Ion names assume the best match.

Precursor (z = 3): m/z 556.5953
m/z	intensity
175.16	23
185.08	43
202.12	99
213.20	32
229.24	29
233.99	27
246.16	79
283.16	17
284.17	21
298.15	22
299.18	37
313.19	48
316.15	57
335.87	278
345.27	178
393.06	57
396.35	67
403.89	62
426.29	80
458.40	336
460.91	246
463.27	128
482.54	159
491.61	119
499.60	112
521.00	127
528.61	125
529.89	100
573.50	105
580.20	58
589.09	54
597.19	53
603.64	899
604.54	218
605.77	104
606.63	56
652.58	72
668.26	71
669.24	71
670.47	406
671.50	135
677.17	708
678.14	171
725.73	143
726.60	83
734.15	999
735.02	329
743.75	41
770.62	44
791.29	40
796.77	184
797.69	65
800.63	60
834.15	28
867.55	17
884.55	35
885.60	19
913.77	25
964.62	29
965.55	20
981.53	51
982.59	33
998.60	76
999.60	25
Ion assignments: 175.16 = y1; 246.16 = y2; 345.27 = y3; 458.40 = y4; 573.50 = y5; 670.47 = y6; 335.87 = y6 2+; 603.64 = y11 2+; 677.17 = y12 2+; 734.15 = y13 2+; 202.12 = b2; 316.15 = b3; 463.27 = b4; 884.55 = b8; 998.60 = b9; 499.60 = b9 2+; 229.24 = y2-NH3; 185.08 = b2-NH3; 298.15 = b3-H2O; 299.18 = b3-NH3; 671.50 = y6 isotope; 885.60 = b8 isotope; 999.60 = b9 isotope
Candidates: {"SNNFDGLNNPDIVAR with a sodium ion in place of a proton (+21.982 Da) (unlocalised)": 0.90}

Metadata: The specimen is from Populus tremula x Populus alba. The sample: strain: INRA 717-1B4; material: leaf; extract: chitin bead affinity pull-down, SDS-PAGE gel slice in-gel tryptic digest. Protein cleavage by trypsin. What were the spectra measured on? LTQ Orbitrap Velos. Fragment tolerance: 0.5 m/z.